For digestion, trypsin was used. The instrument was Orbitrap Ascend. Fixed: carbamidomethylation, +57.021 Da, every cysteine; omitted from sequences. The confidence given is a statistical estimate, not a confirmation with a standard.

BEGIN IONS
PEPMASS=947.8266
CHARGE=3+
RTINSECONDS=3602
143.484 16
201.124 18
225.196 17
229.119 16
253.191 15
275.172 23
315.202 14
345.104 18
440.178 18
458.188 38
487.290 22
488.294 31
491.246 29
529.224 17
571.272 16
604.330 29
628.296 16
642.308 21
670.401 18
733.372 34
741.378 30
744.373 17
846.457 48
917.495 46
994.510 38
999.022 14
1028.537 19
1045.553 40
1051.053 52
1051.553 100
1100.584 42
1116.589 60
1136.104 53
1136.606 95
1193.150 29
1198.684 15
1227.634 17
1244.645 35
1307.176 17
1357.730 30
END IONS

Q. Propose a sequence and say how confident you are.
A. LN[Deamidated]GGDIAVLCQDKVLQAQALELTDAGK (confidence 95%)

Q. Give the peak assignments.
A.
- 201.124: a2
- 229.119: b2
- 275.172: y3
- 345.104: N[Deamidated]GGD internal
- 440.178: b5-H2O
- 458.188: b5
- 491.246: y5
- 571.272: b6
- 604.330: y6
- 642.308: b7
- 733.372: y7
- 741.378: b8
- 846.457: y8
- 917.495: y9
- 994.510: y18 2+
- 1045.553: y10
- 1051.053: y19 2+
- 1051.553: y19 2+ isotope
- 1100.584: y20 2+
- 1116.589: y11
- 1136.104: y21 2+
- 1136.606: y21 2+ isotope
- 1244.645: y12
- 1307.176: y25 2+
- 1357.730: y13

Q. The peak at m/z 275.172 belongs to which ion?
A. The peak at m/z 275.172 is y3: the last 3 residues (AGK), charge 1+.

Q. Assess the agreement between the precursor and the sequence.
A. The error is -0.4 ppm, given a calculated m/z of 947.8269.

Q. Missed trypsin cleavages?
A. Yes, 1; the enzyme did not cut after K13.

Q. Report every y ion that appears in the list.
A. y3, y5, y6, y7, y8, y9, y10, y11, y12, y13, y18, y19, y20, y21 and y25.